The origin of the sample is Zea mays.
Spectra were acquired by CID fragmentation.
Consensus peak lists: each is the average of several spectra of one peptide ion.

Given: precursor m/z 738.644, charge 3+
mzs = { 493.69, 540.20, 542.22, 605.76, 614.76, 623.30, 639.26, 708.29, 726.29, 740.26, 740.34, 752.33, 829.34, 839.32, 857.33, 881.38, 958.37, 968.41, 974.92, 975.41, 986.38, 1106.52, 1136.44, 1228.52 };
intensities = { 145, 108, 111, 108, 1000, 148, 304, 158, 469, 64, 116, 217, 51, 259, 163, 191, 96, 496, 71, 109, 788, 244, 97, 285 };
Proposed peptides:
1. DSHEAVSMEPYSEEAEEFK, 99%
Chemical formula: C94H136N22O38S; Theoretical neutral mass: 2212.9107 Da; Share of listed intensity explained: 88%; Order not shown by the fragments: D1-A5, A15-K19
What each peak is: y5 at 623.30 | y6 at 752.33 | y7 at 881.38 | y8 at 968.41 | y10 at 1228.52 | y10^2 at 614.76 | b5 at 540.20 | b6 at 639.26 | b7 at 726.29 | b8 at 857.33 | b9 at 986.38 | b9^2 at 493.69 | b10^2 at 542.22 | y10-H2O^2 at 605.76 | y14-NH3^2 at 829.34 | b7-H2O at 708.29 | b8-H2O at 839.32 | a9 at 958.37